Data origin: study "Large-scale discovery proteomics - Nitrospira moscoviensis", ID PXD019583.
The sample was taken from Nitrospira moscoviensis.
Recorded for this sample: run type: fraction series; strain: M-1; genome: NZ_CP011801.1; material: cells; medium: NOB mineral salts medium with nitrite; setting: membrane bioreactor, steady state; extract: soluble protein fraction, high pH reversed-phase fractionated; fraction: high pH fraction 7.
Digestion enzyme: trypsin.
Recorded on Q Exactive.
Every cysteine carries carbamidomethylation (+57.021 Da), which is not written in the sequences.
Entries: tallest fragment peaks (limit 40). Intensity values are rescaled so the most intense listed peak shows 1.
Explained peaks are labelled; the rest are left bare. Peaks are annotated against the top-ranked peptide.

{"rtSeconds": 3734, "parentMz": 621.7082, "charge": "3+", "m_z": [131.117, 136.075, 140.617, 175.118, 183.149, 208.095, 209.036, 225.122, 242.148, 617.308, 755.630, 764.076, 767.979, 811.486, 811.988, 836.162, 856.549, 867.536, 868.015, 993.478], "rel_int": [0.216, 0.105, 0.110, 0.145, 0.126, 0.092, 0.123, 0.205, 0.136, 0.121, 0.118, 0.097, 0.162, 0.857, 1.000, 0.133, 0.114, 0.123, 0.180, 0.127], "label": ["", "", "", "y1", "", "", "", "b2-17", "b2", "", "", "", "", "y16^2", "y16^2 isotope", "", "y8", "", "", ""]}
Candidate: IQSSGARPPIVVTLAVVR - 0.60
Observed mass: 1862.103 Da